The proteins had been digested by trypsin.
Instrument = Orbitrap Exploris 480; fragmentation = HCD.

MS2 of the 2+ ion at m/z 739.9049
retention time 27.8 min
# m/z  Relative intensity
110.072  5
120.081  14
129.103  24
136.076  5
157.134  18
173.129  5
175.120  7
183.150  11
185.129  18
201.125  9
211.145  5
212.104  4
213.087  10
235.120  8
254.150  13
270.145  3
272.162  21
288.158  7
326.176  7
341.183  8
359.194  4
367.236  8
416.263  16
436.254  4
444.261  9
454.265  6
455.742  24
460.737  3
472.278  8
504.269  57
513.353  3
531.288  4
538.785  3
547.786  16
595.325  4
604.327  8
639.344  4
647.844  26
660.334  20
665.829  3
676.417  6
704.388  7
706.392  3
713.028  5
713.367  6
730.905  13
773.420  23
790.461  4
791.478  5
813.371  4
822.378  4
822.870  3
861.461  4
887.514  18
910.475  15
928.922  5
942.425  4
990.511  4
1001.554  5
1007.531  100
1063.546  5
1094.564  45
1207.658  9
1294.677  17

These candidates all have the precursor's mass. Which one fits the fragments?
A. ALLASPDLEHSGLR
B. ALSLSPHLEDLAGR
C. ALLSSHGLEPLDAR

It is B, ALSLSPHLEDLAGR.

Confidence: near certain
What each peak is:
1007.531,y9
504.269,y9++
1094.564,y10
647.844,y12++
455.742,y8++
773.420,y7
272.162,b3
660.334,y6
185.129,b2
157.134,a2
1294.677,y12
547.786,y10++
416.263,y4
910.475,y8
730.905,parent-H2O++
254.150,b3-H2O
1207.658,y11
201.125,int(LS)
235.120,int(PH)
604.327,y11++
472.278,b5
367.236,b4-H2O
175.120,y1
288.158,int(SLS)
704.388,y13++
454.265,b5-H2O
1063.546,b10
110.072,Imm-H
173.129,int(LS-CO)
595.325,y11-H2O++
531.288,y5
990.511,y9-NH3
538.785,y10-H2O++
270.145,int(SLS-H2O)
706.392,b7